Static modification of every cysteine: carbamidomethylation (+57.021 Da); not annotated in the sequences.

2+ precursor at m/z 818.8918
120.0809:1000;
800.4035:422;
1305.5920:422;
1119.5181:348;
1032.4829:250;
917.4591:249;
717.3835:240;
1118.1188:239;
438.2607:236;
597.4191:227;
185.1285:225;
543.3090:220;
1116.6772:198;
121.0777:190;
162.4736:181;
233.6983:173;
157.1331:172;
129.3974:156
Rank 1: LAFGESDEASSPDALK 90%
PTMs: none
Elemental formula: C70H109N17O28
Mass error: +3.8 ppm
Bonds covered: 7 of 15
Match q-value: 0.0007
From protein: Uncharacterized protein (LOC112276819, A9SPQ2)
Neutral mass: 1635.769 Da
Residues the ladder does not order: L1-A2, G4-E5, E8-A9, P12-K16
Marked peaks: y5 543.31, y7 717.38, y9 917.46, y10 1032.48, y11 1119.52, y13 1305.59, b2 185.13, a2 157.13, F immonium 120.08

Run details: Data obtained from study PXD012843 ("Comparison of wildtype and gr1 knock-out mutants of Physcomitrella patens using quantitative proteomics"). The biological material was derived from Physcomitrium patens. Sample conditions: material: protonema; treatment: high light; time: 1 h; mixed genotypes: wild type background (plastid roGFP2 sensor line) and gr1 knockout. The digestion used trypsin. Fragmentation was carried out by HCD, with Q Exactive as the instrument.